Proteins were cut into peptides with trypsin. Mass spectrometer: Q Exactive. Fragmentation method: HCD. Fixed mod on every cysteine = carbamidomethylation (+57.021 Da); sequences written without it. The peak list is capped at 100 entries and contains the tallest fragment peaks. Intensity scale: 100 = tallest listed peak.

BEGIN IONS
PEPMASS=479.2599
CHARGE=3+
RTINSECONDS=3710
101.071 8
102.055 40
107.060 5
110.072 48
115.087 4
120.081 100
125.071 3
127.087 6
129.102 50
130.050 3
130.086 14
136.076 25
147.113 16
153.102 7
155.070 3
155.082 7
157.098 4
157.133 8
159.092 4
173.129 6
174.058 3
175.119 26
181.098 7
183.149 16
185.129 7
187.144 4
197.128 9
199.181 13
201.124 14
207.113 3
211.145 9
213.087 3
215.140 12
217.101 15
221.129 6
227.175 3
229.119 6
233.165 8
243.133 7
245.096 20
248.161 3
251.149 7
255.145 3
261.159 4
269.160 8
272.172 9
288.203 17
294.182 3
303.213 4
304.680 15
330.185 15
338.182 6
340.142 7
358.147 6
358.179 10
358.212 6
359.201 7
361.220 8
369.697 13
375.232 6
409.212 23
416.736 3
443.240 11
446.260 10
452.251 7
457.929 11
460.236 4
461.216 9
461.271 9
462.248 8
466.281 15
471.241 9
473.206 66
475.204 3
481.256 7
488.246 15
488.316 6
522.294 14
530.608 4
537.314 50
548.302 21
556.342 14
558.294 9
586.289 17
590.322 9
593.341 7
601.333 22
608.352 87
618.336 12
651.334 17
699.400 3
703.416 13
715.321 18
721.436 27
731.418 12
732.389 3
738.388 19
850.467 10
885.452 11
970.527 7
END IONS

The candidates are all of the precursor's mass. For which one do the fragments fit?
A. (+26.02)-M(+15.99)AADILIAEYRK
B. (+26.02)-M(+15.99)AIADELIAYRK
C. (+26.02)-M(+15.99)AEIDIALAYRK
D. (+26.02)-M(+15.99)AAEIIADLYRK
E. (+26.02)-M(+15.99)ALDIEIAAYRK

Pick E, (+26.02)-M(+15.99)ALDIEIAAYRK. Ion matches (b and y): 5 for A, 8 for B, 10 for C, 5 for D and 15 for E.

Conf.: fairly confident
Peak annotations: {"y1+": 147.113, "y2+": 303.213, "y3+": 466.281, "y4+": 537.314, "y4++": 269.160, "y5+": 608.352, "y5++": 304.680, "y6+": 721.436, "y6++": 361.220, "y7+": 850.467, "b1+": 174.058, "b2+": 245.096, "b3+": 358.179, "b4+": 473.206, "b5+": 586.289, "y1-H2O+": 129.102, "y1-NH3+": 130.086, "y7-H2O++": 416.736, "b2-CH4SO+": 181.098, "b3-CH4SO+": 294.182, "b5-CH4SO+": 522.294, "b6-CH4SO+": 651.334, "a2+": 217.101, "a3+": 330.185, "a5+": 558.294, "parent-CH4SO+++": 457.929, "internal-AAYR": 462.248, "immonium E": 102.055, "immonium Y": 136.076}